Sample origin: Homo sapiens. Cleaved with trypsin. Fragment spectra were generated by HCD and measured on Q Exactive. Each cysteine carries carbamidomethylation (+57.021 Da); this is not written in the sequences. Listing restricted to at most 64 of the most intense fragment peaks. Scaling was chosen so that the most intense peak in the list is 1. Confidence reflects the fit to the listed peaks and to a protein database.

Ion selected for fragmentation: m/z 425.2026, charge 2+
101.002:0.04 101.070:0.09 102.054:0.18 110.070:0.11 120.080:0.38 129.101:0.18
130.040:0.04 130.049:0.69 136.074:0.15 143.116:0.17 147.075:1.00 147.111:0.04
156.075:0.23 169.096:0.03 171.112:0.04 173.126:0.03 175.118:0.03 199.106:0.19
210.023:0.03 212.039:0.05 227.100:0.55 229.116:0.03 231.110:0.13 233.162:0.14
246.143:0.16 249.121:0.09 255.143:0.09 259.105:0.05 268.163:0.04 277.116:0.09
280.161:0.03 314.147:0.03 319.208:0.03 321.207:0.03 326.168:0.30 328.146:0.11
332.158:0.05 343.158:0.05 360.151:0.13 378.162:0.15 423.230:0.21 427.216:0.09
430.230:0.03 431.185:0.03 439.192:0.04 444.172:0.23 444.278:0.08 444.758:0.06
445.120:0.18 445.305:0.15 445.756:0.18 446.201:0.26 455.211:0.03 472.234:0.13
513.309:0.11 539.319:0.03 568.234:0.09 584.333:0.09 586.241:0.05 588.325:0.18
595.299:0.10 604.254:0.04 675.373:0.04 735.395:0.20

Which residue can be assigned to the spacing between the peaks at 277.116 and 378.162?
The gap equals 101.046 and corresponds to threonine (T), which has a residue mass of 101.048.

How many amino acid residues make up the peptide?
The peptide has 7 residues.

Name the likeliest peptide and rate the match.
EFTPEVQ
Confidence: very likely, 90%

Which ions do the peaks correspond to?
147.075: y1
246.143: y2
472.234: y4
277.116: b2
378.162: b3
604.254: b5
130.049: y1-NH3
229.116: y2-NH3
455.211: y4-NH3
259.105: b2-H2O
360.151: b3-H2O
586.241: b5-H2O
102.054: a1
249.121: a2
326.168: int. PEV
328.146: int. TPE
427.216: int. TPEV
101.070: Imm-Q
120.080: Imm-F

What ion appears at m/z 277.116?
Peak m/z 277.116 -> b2: the first 2 residues (EF), charge 1+.

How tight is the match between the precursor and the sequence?
Theory gives m/z 425.2031; the error is then -1.1 ppm.